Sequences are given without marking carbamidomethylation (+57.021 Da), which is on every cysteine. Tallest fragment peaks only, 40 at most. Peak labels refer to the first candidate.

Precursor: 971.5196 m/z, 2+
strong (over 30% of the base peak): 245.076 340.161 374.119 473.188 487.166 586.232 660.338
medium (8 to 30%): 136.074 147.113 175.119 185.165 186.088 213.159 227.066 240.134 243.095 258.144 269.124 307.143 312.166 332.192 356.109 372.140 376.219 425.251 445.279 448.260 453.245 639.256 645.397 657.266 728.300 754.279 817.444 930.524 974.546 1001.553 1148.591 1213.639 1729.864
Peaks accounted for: {"y1": 147.113, "y3": 376.219, "y7": 817.444, "y8": 930.524, "y9": 1001.553, "y10": 1148.591, "y17": 1729.864, "b2": 213.159, "y2-NH3": 258.144, "y11-CH4SO": 1213.639, "a2": 185.165}
Likeliest peptide: LVPGGGAIEM[Oxidation]ALAQELTQK, probability 0.90
Calculated mass: 1941.0241 Da
Mass error: +0.3 ppm
Bond coverage: 7 of 18
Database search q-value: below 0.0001
Neutral mass: 1941.025 Da
Residues the ladder does not order: L1-V2, P3-E9, A13-L16, T17-Q18

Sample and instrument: Taxonomy: Schistosoma mansoni. Experimental condition: material: male posterior third (back end); time: adult, 45 days after mouse infection; sex: male. Digest: trypsin.